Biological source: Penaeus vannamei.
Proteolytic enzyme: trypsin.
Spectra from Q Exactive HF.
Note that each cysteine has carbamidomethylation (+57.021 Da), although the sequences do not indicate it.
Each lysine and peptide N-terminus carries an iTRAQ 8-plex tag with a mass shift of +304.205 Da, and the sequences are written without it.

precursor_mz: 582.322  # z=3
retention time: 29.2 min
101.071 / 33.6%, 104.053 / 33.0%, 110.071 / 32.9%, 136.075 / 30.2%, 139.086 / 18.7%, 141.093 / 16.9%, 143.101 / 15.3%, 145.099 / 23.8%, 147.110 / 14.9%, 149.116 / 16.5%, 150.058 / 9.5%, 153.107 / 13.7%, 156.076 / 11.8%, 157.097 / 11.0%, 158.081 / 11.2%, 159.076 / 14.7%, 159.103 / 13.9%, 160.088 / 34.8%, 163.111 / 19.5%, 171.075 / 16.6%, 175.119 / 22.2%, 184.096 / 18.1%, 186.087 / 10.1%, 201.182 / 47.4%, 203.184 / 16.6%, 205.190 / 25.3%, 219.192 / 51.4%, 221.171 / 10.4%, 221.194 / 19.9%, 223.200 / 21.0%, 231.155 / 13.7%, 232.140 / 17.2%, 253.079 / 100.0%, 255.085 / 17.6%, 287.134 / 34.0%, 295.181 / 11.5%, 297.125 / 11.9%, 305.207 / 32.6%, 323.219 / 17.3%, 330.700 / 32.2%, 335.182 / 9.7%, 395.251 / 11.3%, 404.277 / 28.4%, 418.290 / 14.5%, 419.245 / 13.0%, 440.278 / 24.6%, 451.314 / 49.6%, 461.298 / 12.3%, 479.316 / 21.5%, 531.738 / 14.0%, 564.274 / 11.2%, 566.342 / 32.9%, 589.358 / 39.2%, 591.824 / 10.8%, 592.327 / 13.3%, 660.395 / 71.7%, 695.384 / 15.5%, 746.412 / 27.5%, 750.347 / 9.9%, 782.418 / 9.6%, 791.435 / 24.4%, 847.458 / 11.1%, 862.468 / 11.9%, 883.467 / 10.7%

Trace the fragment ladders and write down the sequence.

The precursor sits at m/z 582.322 with charge 3+, so the neutral mass is 1743.944 Da.

y series read C-terminus first; origin at water plus a proton (19.018):
y1 451.314: +432.296 = K(+304.21)
y2 566.342: +115.028 = D
y3 695.384: +129.042 = E
y5 883.467: +188.083 = maybe S + T; order not shown
MH+ - last y ion: 861.48 = a stretch that the mass alone does not identify

With a proton (1.007) as the starting point, the b ladder from the N-terminus reads:
b1 404.277: +403.270 = V with the terminal +304.21
b2 461.298: +57.021 = G
b3 589.358: +128.060 = Q
b4 660.395: +71.037 = A
b5 791.435: +131.040 = M
b6 862.468: +71.033 = A

From these steps alone: VGQAMA<188.083>EDK.

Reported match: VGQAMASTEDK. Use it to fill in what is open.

188.083 Da is ST, whose residues add up to 188.080.
The peptide's calculated mass is 1743.929 Da.

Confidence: fairly confident
Fragment assignments: 451.31 is y1+ | 566.34 is y2+ | 695.38 is y3+ | 883.47 is y5+ | 404.28 is b1+ | 461.30 is b2+ | 589.36 is b3+ | 660.40 is b4+ | 791.44 is b5+ | 862.47 is b6+ | 101.07 is imm. Q | 104.05 is imm. M